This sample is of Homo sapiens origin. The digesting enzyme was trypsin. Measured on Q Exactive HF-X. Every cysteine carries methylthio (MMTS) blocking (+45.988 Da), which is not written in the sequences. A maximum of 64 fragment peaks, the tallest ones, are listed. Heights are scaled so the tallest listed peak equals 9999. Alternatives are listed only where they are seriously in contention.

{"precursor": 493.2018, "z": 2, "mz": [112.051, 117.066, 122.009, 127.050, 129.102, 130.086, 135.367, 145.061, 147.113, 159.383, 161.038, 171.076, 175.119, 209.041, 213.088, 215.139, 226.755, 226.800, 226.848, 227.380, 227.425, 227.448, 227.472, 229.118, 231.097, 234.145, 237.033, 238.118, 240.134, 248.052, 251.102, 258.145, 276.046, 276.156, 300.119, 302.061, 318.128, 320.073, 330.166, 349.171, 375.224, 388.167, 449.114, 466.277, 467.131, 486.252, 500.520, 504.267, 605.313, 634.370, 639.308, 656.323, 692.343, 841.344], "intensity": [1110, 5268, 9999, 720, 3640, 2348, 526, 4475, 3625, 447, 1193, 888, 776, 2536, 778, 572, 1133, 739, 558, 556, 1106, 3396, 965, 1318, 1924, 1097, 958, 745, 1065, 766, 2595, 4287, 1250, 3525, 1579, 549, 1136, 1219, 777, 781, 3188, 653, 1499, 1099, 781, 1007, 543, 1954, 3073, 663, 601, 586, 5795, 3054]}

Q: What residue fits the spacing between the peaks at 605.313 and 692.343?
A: A difference of 87.030 is observed; it matches serine (S), residue mass 87.032.

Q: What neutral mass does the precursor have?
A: 984.389 Da = 2 × (m/z − 1.00728).

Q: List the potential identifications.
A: GSCSTEVEK - 99%

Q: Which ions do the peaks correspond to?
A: y6 at 692.343 | a2 at 117.066 | b2 at 145.061 | y2-H2O at 258.145 | y1-H2O at 129.102 | y1 at 147.113 | y2 at 276.156 | y3 at 375.224 | y5 at 605.313 | y7 at 841.344 | y1-NH3 at 130.086 | y4 at 504.267 | internal TE at 231.097 | internal STE-H2O at 300.119 | internal EV at 229.118 | b3-H2O at 276.046 | internal STE at 318.128 | y4-H2O at 486.252 | internal TE-H2O at 213.088 | internal TEV at 330.166 | b2-H2O at 127.050